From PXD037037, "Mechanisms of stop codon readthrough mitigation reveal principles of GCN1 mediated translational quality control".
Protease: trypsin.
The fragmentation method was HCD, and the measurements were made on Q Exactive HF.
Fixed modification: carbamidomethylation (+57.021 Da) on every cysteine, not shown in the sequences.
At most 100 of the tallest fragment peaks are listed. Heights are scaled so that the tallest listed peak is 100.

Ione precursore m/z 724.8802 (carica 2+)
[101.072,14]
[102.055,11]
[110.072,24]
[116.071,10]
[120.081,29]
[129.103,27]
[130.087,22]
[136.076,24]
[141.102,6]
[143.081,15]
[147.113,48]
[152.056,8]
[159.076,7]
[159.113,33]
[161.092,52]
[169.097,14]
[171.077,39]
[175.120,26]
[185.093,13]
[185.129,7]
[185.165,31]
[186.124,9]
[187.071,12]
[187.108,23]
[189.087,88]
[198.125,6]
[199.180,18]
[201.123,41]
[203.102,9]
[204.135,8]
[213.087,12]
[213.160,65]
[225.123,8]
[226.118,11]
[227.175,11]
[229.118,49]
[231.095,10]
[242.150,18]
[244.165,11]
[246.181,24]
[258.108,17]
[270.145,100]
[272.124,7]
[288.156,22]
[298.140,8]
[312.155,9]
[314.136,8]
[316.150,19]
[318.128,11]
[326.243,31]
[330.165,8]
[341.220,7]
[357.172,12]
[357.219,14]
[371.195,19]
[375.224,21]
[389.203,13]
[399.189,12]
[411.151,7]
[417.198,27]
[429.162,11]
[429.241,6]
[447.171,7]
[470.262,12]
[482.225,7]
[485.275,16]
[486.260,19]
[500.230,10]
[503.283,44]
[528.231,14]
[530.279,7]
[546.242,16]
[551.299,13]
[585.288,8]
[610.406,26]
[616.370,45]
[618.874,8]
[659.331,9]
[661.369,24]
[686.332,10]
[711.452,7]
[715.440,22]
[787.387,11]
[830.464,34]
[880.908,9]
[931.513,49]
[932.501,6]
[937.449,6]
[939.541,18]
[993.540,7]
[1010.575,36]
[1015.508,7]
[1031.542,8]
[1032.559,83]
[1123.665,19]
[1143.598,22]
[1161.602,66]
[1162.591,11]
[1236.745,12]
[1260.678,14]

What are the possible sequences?
- TSVETTDVIQEVK	almost certain

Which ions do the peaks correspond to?
101.072: immonium Q
102.055: immonium E
129.103: y1-H2O
130.087: y1-NH3
147.113: y1
159.113: internal SV-CO
161.092: a2
169.097: internal SV-H2O
171.077: b2-H2O
185.093: internal TT-H2O
185.165: internal VI-CO
187.108: internal SV
189.087: b2
201.123: internal VE-CO
203.102: internal TT
213.160: internal VI
229.118: internal VE
242.150: internal IQ
246.181: y2
258.108: internal QE
270.145: b3-H2O
288.156: b3
298.140: internal SVE-H2O
312.155: internal VET-H2O
316.150: internal SVE
318.128: internal TTD
330.165: internal VET
341.220: internal VIQ
371.195: internal IQE
375.224: y3
389.203: a4
399.189: b4-H2O
417.198: b4
447.171: internal ETTD
470.262: internal VIQE
485.275: y4-H2O
486.260: y4-NH3
500.230: b5-H2O
503.283: y4
616.370: y5
715.440: y6
830.464: y7
931.513: y8
1032.559: y9
1143.598: y10-H2O
1161.602: y10
1260.678: y11